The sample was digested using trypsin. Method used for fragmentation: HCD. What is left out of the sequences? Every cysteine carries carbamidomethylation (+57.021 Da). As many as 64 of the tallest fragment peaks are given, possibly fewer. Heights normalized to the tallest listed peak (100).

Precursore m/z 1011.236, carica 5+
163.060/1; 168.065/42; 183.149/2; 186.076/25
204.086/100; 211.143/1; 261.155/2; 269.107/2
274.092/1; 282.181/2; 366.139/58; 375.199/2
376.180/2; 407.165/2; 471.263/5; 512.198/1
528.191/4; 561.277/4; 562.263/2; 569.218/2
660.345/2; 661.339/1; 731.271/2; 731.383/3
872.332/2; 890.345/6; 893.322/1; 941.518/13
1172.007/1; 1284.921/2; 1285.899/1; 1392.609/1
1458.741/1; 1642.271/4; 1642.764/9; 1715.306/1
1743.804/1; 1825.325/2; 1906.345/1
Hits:
* MHYDQSQPPYYN[Glycan:HexNAc5Hex5Fuc1]VTAMNVPIAVWNGGK (prob. 0.90)
PTMs: an N-glycan of composition HexNAc5Hex5Fuc1 on N12
Monoisotopic mass: 5051.1509 Da
Backbone bonds with an ion: 8 of 26
Fragment assignments:
163.060/1 (n/a); 168.065/42 (ox HexNAc-2H2O); 183.149/2 (int PI-CO); 186.076/25 (ox HexNAc-H2O)
204.086/100 (ox HexNAc); 211.143/1 (int PI); 261.155/2 (y3); 269.107/2 (b2)
274.092/1 (n/a); 282.181/2 (int PIA); 366.139/58 (ox HexHexNAc); 375.199/2 (y4)
376.180/2 (n/a); 407.165/2 (n/a); 471.263/5 (y9++); 512.198/1 (ox HexHexNAcFuc)
528.191/4 (ox Hex2HexNAc); 561.277/4 (y5); 562.263/2 (n/a); 569.218/2 (n/a)
660.345/2 (y6); 661.339/1 (n/a); 731.271/2 (n/a); 731.383/3 (y7)
872.332/2 (b7-H2O); 890.345/6 (b7); 893.322/1 (n/a); 941.518/13 (y9)
1172.007/1 (n/a); 1284.921/2 (n/a); 1285.899/1 (n/a); 1392.609/1 (n/a)
1458.741/1 (n/a); 1642.271/4 (Y1++); 1642.764/9 (Y1++ iso1); 1715.306/1 (n/a)
1743.804/1 (Y2++); 1825.325/2 (n/a); 1906.345/1 (n/a)